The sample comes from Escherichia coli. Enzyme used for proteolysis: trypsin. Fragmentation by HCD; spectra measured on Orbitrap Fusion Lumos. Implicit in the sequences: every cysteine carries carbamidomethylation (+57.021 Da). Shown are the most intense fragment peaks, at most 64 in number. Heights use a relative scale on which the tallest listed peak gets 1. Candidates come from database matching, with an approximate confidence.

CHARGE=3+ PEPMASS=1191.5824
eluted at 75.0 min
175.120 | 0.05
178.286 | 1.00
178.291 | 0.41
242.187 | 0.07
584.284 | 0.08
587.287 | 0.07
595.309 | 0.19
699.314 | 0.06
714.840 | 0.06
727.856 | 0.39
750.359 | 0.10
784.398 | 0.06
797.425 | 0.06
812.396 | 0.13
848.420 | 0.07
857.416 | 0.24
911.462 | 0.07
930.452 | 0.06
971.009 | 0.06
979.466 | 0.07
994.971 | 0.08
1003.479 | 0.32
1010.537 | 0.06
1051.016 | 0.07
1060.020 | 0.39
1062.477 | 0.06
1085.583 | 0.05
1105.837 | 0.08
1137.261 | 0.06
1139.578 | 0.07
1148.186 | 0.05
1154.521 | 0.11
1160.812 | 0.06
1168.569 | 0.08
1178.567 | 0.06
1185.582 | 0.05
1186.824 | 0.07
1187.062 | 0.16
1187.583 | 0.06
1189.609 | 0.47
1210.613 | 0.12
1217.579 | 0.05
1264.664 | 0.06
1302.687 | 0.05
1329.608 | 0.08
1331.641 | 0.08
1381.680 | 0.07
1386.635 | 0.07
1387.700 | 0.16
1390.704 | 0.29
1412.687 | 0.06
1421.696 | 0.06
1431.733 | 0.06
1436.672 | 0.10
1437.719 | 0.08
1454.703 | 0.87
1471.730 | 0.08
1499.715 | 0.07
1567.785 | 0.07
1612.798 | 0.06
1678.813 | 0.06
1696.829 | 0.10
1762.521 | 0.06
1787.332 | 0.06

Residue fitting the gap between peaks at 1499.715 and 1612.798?
The residue matching the gap of 113.083 is leucine or isoleucine (L/I), residue mass 113.084.

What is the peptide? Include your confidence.
GVQTNMVYHGNQVALTYEIPM(ox)AEVVLDFFDR
Confidence: 0.99

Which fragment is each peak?
y1 at 175.120; y4 at 584.284; y5 at 699.314; b13²⁺ at 714.840; y12²⁺ at 727.856; b14²⁺ at 750.359; y13²⁺ at 784.398; y6 at 812.396; b16-H2O²⁺ at 848.420; y7 at 911.462; y15²⁺ at 930.452; b18-NH3²⁺ at 994.971; b18²⁺ at 1003.479; y8 at 1010.537; b19-H2O²⁺ at 1051.016; b19²⁺ at 1060.020; y9 at 1139.578; p-H2O³⁺ at 1185.582; y10 at 1210.613; b22²⁺ at 1217.579; b12 at 1329.608; b24²⁺ at 1331.641; y12-CH4SO at 1390.704; b26²⁺ at 1437.719; y12 at 1454.703; y25²⁺ at 1471.730; b14 at 1499.715; y13 at 1567.785; b15 at 1612.798; y14-H2O at 1678.813; y14 at 1696.829

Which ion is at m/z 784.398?
You are looking at y13²⁺ at m/z 784.398, which corresponds to the last 13 residues (IPMAEVVLDFFDR), charge 2+.

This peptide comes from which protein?
Elongation factor 4 (lepA, P60787), residues 427 to 457.

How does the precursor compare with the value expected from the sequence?
Compared with the calculated m/z (1191.5778), the error amounts to +3.9 ppm.

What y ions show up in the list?
y1, y4, y5, y6, y7, y8, y9, y10, y12, y13, y14, y15 and y25.